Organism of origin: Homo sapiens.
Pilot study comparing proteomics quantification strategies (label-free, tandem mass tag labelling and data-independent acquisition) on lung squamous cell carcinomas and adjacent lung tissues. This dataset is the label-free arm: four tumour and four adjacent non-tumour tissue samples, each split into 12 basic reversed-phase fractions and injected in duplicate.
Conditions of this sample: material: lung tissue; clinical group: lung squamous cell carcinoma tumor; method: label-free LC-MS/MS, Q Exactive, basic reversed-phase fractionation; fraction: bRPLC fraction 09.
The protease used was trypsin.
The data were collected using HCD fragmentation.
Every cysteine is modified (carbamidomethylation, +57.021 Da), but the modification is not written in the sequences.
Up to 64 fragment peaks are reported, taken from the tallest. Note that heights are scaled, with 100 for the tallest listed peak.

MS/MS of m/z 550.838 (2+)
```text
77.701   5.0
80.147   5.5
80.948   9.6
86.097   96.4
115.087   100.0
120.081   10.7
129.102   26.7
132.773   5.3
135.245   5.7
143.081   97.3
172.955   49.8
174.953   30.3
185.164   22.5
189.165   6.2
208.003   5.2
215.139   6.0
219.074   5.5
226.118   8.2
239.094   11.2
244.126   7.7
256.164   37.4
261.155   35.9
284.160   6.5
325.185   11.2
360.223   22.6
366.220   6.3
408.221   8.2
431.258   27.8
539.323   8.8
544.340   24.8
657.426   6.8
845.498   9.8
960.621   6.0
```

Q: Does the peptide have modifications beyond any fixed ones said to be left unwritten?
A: Yes, record carbamylation on the N-terminus.

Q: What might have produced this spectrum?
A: (carb)-VLSTLLAVNK
Probability: 0.99
Other candidates: -

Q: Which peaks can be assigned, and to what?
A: 115.087 is a1; 143.081 is b1; 86.097 is L/I immonium; 256.164 is b2; 261.155 is y2; 431.258 is y4; 129.102 is y1-H2O; 544.340 is y5; 360.223 is y3; 325.185 is b3-H2O; 845.498 is y8; 539.323 is b5-H2O; 244.126 is y2-NH3; 657.426 is y6; 215.139 is internal TL

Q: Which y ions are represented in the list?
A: y2, y3, y4, y5, y6 and y8.

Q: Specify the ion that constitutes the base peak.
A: At m/z 115.087: a1, corresponding to the first residue (V), charge 1+, minus CO.

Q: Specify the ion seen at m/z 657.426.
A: m/z 657.426 is labelled y6, which refers to the last 6 residues (LLAVNK), charge 1+.

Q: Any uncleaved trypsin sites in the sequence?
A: No, none.